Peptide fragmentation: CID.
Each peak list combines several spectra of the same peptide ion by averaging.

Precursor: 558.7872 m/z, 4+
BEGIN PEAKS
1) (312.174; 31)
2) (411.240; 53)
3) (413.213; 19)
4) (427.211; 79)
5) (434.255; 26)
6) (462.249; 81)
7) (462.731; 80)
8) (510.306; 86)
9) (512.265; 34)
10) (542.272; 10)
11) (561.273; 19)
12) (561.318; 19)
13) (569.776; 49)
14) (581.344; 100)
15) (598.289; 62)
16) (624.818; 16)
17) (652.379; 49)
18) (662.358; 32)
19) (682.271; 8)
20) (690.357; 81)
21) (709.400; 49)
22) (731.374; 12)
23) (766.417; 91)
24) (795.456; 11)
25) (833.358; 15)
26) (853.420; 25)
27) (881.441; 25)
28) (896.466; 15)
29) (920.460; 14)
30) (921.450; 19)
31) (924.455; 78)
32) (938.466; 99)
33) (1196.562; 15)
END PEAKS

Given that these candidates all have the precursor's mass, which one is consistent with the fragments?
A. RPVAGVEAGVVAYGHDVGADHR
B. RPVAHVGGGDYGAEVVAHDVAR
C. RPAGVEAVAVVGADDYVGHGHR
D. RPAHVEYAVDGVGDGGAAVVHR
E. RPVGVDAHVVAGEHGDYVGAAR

Option D.

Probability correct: 99%
Labelled peaks: 312.17 y2, 411.24 y3, 427.21 b7(2+), 434.26 a4, 462.25 b4, 462.73 b8(2+), 510.31 y4, 512.27 b9(2+), 561.32 b5, 569.78 b10(2+), 581.34 y5, 598.29 b11(2+), 652.38 y6, 662.36 a6, 690.36 b6, 709.40 y7, 766.42 y8, 853.42 b7, 881.44 y9, 896.47 a8, 920.46 y10-H2O, 924.46 b8, 938.47 y10